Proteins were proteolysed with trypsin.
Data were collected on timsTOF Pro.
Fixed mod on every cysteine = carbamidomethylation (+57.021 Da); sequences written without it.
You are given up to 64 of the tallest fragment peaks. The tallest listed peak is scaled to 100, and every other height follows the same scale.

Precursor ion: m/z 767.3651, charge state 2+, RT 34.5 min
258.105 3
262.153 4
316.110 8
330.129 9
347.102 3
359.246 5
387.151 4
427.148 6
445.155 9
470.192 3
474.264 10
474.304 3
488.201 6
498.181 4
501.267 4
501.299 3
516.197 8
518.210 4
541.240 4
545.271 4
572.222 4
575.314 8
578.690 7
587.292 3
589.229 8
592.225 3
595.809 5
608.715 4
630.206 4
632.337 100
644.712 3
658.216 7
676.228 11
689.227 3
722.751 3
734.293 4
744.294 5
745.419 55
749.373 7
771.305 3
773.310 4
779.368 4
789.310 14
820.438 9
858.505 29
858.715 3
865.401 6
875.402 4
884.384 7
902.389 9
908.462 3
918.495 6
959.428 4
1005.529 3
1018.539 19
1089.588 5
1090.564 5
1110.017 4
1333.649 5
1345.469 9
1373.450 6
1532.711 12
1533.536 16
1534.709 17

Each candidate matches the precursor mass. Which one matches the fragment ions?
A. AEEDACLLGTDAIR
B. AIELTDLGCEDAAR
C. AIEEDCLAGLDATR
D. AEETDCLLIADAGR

A.

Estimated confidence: 0.99
Fragment matches:
632.337,y6
745.419,y7
858.505,y8
1018.539,y9
789.310,b7
676.228,b6
474.264,y4
330.129,b3
445.155,b4
902.389,b8
516.197,b5
575.314,y5
884.384,b8-H2O
658.216,b6-H2O
427.148,b4-H2O
488.201,a5
1333.649,y12
359.246,y3
1089.588,y10
959.428,b9
498.181,b5-H2O
501.267,y9-NH3^2+
347.102,DAC internal
771.305,b7-H2O